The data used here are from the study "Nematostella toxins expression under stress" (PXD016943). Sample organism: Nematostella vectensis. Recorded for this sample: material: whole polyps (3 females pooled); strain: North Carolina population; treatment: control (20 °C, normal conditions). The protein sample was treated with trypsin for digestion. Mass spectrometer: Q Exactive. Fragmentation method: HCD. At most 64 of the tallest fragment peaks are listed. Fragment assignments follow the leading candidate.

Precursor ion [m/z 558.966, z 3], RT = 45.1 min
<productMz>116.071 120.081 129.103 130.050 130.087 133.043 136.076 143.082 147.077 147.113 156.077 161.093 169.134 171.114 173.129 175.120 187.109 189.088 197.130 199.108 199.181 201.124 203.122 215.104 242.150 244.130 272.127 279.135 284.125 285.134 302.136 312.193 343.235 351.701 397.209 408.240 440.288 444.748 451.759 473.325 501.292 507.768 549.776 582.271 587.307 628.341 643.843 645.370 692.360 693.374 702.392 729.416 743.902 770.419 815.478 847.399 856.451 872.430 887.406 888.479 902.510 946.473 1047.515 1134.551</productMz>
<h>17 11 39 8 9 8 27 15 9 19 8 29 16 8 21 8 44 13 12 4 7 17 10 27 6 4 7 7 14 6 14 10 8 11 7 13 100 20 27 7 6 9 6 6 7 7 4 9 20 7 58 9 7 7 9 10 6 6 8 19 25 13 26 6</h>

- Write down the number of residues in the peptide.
  It has 15 residues.

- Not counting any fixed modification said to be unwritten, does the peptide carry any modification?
  None to report.

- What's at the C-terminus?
  Lysine (K)

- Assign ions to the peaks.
  y1-H2O = 129.103, y1-NH3 = 130.087, immonium Y = 136.076, y1 = 147.113, a2 = 161.093, b2 = 189.088, b3-H2O = 272.127, y3 = 343.235, y4 = 440.288, y11^2+ = 643.843, y12^2+ = 693.374, y13^2+ = 743.902, b8 = 856.451

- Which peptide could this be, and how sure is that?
  TSTVDRPVYTDPPVK
Chance of being right: 0.99

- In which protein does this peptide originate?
  Peptidyl-prolyl cis-trans isomerase (NEMVEDRAFT_v1g119994, A7SIW4), residues 80 to 94.

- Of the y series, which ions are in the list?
  y1, y3, y4, y11, y12 and y13.